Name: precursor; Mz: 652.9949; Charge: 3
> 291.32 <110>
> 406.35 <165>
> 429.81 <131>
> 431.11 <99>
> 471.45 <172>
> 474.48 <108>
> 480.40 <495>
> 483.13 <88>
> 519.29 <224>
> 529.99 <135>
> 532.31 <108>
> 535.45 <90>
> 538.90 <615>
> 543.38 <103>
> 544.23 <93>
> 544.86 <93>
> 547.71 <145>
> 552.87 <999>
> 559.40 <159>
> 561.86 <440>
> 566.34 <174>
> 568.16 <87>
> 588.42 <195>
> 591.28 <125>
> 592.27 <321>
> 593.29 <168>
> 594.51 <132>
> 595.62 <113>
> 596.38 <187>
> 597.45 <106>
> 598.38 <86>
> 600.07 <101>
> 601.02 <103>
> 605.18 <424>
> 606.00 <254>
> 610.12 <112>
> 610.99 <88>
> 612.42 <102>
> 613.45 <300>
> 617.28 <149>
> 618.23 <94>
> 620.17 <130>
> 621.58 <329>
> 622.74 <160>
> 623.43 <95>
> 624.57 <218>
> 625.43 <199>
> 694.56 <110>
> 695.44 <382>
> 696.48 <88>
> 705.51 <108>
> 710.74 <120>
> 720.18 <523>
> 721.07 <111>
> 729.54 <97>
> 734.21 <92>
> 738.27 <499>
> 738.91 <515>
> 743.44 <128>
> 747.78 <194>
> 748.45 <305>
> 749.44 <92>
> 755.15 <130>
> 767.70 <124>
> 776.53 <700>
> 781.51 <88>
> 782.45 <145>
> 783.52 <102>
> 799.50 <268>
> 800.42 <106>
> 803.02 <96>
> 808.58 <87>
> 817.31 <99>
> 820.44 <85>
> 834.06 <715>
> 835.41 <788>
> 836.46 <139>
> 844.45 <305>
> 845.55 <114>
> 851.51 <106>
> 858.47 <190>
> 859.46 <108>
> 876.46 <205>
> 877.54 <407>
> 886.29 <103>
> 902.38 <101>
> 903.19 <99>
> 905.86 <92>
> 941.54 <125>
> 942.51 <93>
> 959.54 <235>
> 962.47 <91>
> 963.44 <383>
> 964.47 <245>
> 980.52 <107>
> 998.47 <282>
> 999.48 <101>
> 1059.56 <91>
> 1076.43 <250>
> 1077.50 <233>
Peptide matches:
* RVPGGVEYTYSTQLDSGK - firm
Mods: none
Elemental formula: C85H133N23O30
Backbone bonds with an ion: 12 of 17
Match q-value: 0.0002
Stretches of unproven order: R1-V2, G4-V6, T12-Q13, G17-K18
Annotated peaks: 552.87 [b10-18^2], 835.41 [y8], 834.06 [b15^2], 776.53 [b14^2], 720.18 [b13^2], 480.40 [b9^2], 561.86 [b10^2], 605.18 [b11^2], 877.54 [b16^2], 695.44 [b7], 748.45 [y7], 998.47 [y9], 959.54 [b9], 519.29 [y5], 858.47 [b8], 566.34 [b6], 836.46 [y8 iso1], 429.81 [b8^2], 859.46 [b8 iso1], 851.51 [y16^2], 999.48 [y9 iso1], 803.02 [y15^2], 749.44 [y7 iso1]

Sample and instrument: The sample originates from Drosophila melanogaster. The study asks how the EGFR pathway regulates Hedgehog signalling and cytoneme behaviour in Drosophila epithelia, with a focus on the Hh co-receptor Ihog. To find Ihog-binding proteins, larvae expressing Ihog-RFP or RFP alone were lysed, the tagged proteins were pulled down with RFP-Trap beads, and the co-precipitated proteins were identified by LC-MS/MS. The enzyme used for digestion was trypsin. Spectra were recorded on LTQ Orbitrap Velos using CID fragmentation. Fragment m/z values are accurate only to about 0.5.